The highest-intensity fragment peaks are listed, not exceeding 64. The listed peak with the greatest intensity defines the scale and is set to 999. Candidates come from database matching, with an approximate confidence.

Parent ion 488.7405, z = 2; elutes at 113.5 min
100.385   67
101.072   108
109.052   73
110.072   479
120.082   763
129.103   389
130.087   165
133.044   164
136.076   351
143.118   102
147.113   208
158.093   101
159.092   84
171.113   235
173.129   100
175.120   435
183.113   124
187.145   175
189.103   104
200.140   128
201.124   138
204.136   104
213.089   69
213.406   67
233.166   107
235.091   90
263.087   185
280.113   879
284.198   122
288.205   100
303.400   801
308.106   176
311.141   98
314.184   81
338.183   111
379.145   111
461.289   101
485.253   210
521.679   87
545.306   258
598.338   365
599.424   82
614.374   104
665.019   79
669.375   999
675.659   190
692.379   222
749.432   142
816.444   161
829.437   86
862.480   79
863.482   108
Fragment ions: y1 +R 175.12, y2 +Y 338.18, y3 +F 485.25, y4 +L 598.34, y5 +A 669.38, y6 +F 816.44, b2 +C(cam)F 308.11, b3 +A 379.15, y1-NH3 158.09, a1 133.04, a2 280.11, int(FY) 311.14, F immonium 120.08, Y immonium 136.08
Likeliest peptide: C(cam)FALFYR (0.99)
Mods: carbamidomethylation on C1 | Calculated mass: 975.4637 Da | Precursor error: +2.9 ppm | Intensity explained: 45% | Bond coverage: 6 of 6 | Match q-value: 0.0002 | Protein: LP04037p (Dmel\CG3604, Q9VQT9) | Protein positions: 64-70 | Precursor neutral mass: 975.466 Da

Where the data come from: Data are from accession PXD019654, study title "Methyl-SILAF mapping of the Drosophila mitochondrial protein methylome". The analysed material came from Drosophila melanogaster. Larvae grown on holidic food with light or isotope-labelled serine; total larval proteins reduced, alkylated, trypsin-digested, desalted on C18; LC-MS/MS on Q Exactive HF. Peptides were produced with trypsin as the protease. Dissociation method: HCD.